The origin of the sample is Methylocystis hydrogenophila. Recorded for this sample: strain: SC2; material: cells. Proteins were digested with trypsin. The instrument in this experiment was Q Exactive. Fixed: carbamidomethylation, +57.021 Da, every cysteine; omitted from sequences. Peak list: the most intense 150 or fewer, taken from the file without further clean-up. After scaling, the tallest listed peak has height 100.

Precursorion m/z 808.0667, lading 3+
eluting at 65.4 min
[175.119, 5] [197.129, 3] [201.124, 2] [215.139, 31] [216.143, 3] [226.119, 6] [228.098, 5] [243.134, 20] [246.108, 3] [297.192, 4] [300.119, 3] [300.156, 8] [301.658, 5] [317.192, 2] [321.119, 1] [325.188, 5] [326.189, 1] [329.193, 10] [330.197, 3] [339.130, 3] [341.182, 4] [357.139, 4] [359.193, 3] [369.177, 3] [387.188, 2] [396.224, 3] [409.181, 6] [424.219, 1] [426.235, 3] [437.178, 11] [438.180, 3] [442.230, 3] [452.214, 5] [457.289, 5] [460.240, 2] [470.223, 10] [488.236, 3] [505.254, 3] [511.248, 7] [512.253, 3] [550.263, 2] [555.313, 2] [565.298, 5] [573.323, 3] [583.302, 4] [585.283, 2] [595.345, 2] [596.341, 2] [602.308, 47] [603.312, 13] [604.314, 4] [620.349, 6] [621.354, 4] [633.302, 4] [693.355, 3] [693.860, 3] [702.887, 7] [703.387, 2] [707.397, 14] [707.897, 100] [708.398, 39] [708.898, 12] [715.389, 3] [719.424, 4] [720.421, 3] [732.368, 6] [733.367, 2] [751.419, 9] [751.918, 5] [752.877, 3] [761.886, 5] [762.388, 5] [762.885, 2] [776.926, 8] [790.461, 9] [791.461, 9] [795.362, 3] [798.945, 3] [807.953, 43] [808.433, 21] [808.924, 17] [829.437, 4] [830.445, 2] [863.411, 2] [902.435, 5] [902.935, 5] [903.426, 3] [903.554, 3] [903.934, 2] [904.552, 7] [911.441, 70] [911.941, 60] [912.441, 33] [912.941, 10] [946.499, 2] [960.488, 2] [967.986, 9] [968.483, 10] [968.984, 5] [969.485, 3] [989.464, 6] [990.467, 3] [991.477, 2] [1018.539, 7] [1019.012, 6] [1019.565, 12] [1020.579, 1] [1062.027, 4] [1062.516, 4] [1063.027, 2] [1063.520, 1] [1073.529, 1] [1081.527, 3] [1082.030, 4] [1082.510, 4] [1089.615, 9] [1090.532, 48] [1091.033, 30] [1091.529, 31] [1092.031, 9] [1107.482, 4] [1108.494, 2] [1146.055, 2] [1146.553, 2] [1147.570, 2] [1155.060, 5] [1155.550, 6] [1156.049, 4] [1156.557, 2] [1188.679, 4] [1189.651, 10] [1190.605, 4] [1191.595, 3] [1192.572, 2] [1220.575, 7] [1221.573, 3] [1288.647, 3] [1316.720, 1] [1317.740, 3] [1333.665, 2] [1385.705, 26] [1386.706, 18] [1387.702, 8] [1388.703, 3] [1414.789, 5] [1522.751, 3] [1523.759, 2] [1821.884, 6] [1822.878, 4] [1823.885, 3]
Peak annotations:
mz,ion
175.119,y1 +R
317.192,y3 +AA
505.254,y5 +GM
602.308,y6 +P
301.658,y6++
715.389,y7 +I
829.437,y8 +N
989.464,y9 +C
1288.647,y12 +VVT
1385.705,y13 +P
693.355,y13++
1522.751,y14 +H
761.886,y14++
1821.884,y17 +PSD
911.441,y17++
967.986,y18++ +I
1062.027,y20++ +ST
1155.060,y22++ +EG
243.134,b2 +LE
300.156,b3 +G
387.188,b4 +S
488.236,b5 +T
585.283,y6-NH3
752.877,y14-H2O++
1081.527,y21-H2O++
1146.055,y22-H2O++
369.177,b4-H2O
470.223,b5-H2O
583.302,b6-H2O
902.435,b17-NH3++
215.139,a2
359.193,a4
460.240,a5
197.129,internal PV
201.124,internal VT
228.098,internal GST-H2O
246.108,internal GST
300.119,internal PSD
325.188,internal NIP
437.178,internal PSDH
633.302,internal PSDHPV
216.143,a2 M+1
326.189,internal NIP M+1
438.180,internal PSDH M+1
603.312,y6 M+1
604.314,y6 M+2
693.860,y13++ M+1
762.388,y14++ M+1
762.885,y14++ M+2
830.445,y8 M+1
902.935,b17-NH3++ M+1
911.941,y17++ M+1
912.441,y17++ M+2
912.941,y17++ M+3
968.483,y18++ M+1
968.984,y18++ M+2
969.485,y18++ M+3
990.467,y9 M+1
991.477,y9 M+2
1082.030,y21-H2O++ M+1
1146.553,y22-H2O++ M+1
1386.706,y13 M+1
1387.702,y13 M+2
1388.703,y13 M+3
1523.759,y14 M+1
1822.878,y17 M+1
1823.885,y17 M+2
Proposed peptide: LEGSTIPSDHPVVTCNIPGMAAR
Posterior probability: 99%
Mods: only the fixed ones
Formula: C102H168N30O34S2
Mass error: +0.1 ppm
Bonds covered: 16 of 22
Neutral mass: 2421.178 Da
Residues the ladder does not order: P7-D9, V12-T14, G19-M20